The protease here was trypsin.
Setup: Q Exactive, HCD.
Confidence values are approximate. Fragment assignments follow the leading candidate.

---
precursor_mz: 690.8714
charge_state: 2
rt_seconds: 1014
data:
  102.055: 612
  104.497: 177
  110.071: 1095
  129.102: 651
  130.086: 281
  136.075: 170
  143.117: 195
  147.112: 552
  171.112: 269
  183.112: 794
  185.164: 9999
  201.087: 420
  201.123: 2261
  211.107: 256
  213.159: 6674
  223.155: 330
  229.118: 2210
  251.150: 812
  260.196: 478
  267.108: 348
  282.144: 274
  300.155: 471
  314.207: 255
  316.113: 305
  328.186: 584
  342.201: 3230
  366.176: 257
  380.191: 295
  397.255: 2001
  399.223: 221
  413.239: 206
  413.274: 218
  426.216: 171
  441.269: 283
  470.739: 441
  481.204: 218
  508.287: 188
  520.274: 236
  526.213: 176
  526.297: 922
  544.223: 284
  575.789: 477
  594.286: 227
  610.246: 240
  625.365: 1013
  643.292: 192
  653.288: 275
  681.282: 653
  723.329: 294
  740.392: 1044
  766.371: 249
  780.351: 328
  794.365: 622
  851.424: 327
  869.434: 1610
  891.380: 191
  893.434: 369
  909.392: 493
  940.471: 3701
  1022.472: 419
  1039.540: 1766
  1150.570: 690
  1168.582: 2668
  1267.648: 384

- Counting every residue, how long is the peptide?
  A total of 12 residues.

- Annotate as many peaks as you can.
  y1 +K 147.112
y2 +L 260.196
y3 +H 397.255
y4 +E 526.297
y5 +V 625.365
y6 +D 740.392
y7 +E 869.434
y8 +A 940.471
y8(2+) 470.739
y9 +V 1039.540
y9(2+) 520.274
y10 +E 1168.582
y11 +V 1267.648
b2 +IV 213.159
b3 +E 342.201
b4 +V 441.269
y1-H2O 129.102
y1-NH3 130.086
y4-H2O 508.287
y7-H2O 851.424
y7-H2O(2+) 426.216
y10-H2O 1150.570
y10-H2O(2+) 575.789
a2 185.164
a3 314.207
a4 413.274
VA-CO internal 143.117
VA internal 171.112
AE internal 201.087
VE-CO internal 201.123
VE-H2O internal 211.107
HL-CO internal 223.155
VE internal 229.118
HL internal 251.150
EH internal 267.108
EVA-H2O internal 282.144
EVA internal 300.155
AED internal 316.113
VEV internal 328.186
VEH internal 366.176
EHL internal 380.191
VEVA internal 399.223
DVEH internal 481.204
imm. E 102.055
imm. H 110.071

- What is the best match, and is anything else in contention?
  1) IVEVAEDVEHLK, 0.99

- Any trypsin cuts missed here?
  Missed cleavages: none.

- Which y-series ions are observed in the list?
  y1, y2, y3, y4, y5, y6, y7, y8, y9, y10 and y11.

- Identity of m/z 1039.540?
  m/z 1039.540 corresponds to y9, i.e. the last 9 residues (VAEDVEHLK), charge 1+.